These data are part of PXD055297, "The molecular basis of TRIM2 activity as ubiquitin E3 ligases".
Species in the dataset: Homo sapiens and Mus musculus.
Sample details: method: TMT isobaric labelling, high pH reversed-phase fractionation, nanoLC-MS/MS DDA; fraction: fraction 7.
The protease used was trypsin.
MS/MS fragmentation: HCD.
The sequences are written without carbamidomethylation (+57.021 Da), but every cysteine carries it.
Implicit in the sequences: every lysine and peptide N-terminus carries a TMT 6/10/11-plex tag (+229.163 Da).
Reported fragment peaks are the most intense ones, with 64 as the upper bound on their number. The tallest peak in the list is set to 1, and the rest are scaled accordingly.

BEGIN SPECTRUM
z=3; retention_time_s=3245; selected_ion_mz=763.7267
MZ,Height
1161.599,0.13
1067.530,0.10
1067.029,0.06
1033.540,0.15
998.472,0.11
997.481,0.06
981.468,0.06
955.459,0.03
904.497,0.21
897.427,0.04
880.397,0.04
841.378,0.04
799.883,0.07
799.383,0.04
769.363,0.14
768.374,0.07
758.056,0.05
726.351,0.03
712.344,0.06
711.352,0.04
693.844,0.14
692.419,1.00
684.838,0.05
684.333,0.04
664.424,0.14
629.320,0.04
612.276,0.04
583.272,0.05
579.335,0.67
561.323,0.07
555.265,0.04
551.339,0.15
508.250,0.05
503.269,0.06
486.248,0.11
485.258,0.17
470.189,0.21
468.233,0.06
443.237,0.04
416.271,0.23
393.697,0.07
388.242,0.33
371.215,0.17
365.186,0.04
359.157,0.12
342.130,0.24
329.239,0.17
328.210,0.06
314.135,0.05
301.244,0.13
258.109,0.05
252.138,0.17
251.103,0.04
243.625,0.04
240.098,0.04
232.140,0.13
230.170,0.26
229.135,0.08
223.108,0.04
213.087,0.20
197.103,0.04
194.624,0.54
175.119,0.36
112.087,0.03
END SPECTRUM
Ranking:
1. VSYIPDEQITQGPEN(+0.98)GRR: 99%
Molecular formula: C95[13C]4H158N27[15N]O34
Calculated mass: 2288.1600 Da
Matched intensity: 84%
Source protein: Insulin-like growth factor 2 mRNA-binding protein 1 (Igf2bp1, O88477)
Location: 151-168
Precursor neutral mass: 2288.158 Da
Fragment annotation:
- Imm-R-NH3, 112.09
- y(1), 175.12
- y(3)(2+), 194.62
- PD internal, 213.09
- SY-CO internal, 223.11
- intact tag, 230.17
- EQ-H2O internal, 240.10
- y(4)-NH3(2+), 243.63
- SY internal, 251.10
- y(4)(2+), 252.14
- EQ internal, 258.11
- a(1), 301.24
- b(1), 329.24
- PDE internal, 342.13
- y(6)(2+), 365.19
- y(3)-NH3, 371.22
- y(3), 388.24
- y(7)(2+), 393.70
- b(2), 416.27
- PDEQ internal, 470.19
- y(4)-H2O, 485.26
- y(4), 503.27
- y(9)(2+), 508.25
- a(3), 551.34
- b(3)-H2O, 561.32
- b(3), 579.34
- PDEQI internal, 583.27
- a(4), 664.42
- y(12)-H2O(2+), 684.33
- y(12)-H2O(2+) 13C, 684.84
- b(4), 692.42
- y(6)-H2O, 711.35
- y(6)-NH3, 712.34
- precursor-NH3(3+), 758.06
- y(7)-H2O, 768.37
- y(7)-NH3, 769.36
- y(14)(2+), 799.38
- y(14)(2+) 13C, 799.88
- b(6), 904.50
- y(9)-H2O, 997.48
- y(9)-NH3, 998.47
- b(7), 1033.54
- b(8), 1161.60